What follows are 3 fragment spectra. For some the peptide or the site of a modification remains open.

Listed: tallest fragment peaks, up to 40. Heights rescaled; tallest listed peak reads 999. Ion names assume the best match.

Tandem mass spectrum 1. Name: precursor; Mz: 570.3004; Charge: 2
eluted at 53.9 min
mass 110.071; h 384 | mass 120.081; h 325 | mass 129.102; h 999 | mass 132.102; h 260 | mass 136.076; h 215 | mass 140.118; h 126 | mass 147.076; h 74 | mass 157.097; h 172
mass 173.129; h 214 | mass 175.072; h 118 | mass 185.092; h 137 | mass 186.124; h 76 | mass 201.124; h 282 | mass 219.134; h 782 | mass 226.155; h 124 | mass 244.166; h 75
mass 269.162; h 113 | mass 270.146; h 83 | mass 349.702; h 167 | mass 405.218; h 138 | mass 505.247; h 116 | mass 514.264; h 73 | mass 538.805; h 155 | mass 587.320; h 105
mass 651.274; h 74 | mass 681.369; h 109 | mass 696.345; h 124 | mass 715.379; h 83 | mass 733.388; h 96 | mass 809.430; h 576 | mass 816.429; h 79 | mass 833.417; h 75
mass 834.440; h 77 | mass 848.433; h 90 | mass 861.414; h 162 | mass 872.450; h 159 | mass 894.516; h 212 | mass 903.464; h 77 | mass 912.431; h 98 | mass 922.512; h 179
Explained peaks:
- y1, 132.102
- y2, 219.134
- b2, 185.092
- b7, 733.388
- b8, 834.440
- y2-H2O, 201.124
- b7-H2O, 715.379
- b8-H2O, 816.429
- b9-H2O, 903.464
- a2, 157.097
- immonium F, 120.081
Best candidate: SPSKSVFTSSL
Confidence: 0.65
Runners-up: something unlisted 0.35

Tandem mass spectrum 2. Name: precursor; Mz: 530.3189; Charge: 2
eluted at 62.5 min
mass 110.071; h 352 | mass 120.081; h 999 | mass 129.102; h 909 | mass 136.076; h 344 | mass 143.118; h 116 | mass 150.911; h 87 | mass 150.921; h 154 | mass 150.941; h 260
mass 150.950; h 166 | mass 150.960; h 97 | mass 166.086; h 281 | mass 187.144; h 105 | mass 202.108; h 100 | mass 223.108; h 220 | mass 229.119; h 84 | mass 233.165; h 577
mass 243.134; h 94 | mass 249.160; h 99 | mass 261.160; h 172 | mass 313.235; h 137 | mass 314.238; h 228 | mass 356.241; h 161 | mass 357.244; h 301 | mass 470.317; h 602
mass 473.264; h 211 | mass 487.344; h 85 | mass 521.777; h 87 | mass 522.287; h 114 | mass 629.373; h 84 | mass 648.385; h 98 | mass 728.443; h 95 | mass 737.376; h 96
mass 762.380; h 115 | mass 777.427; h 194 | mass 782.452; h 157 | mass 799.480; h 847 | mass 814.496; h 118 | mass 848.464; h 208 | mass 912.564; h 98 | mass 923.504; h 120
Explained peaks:
- y5, 629.373
- y6, 728.443
- y7, 799.480
- y8, 912.564
- b2, 261.160
- b7, 814.496
- y2-NH3, 229.119
- y7-NH3, 782.452
- a2, 233.165
- immonium F, 120.081
Best candidate: FLAVRVQQV
Confidence: 0.99
Calculated mass: 1058.6237 Da
Bonds covered: 5 of 8

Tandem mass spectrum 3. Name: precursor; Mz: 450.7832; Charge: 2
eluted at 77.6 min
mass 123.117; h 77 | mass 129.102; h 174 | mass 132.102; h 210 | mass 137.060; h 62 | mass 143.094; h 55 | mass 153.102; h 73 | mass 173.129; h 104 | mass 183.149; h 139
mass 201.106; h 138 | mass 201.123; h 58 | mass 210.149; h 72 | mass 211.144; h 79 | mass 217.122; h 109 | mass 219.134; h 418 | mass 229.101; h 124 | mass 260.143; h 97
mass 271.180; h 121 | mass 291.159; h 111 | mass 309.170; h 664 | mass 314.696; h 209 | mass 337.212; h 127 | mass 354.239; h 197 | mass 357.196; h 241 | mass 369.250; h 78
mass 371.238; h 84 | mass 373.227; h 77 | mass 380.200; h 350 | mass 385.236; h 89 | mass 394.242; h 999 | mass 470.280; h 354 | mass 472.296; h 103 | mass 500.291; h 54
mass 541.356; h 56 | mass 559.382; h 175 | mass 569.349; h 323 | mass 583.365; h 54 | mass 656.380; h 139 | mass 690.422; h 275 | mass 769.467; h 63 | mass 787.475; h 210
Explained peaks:
- y1, 132.102
- y2, 219.134
- y5, 559.382
- y6, 690.422
- y7, 787.475
- y7^2, 394.242
- b2, 211.144
- b4, 470.280
- b5, 583.365
- b7, 769.467
- b7^2, 385.236
- y2-H2O, 201.123
- a2, 183.149
- internal PM-CO, 201.106
- internal PM, 229.101
- internal MK, 260.143
- internal PMK, 357.196
- internal MKL, 373.227
- internal MKLV, 472.296
- internal PMKLV, 569.349
- internal PMKLVS, 656.380
Best candidate: LPMKLVSL
Confidence: 0.98
Calculated mass: 899.5514 Da
Bonds covered: 7 of 7

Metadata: Sample organism: Homo sapiens. Experimental condition: clinical group: metastatic ovarian cancer; extract: HLA class I immunopeptidome. No digest: the peptides were measured without adding a protease. Instrument used: Orbitrap Eclipse. Fragmentation used: HCD.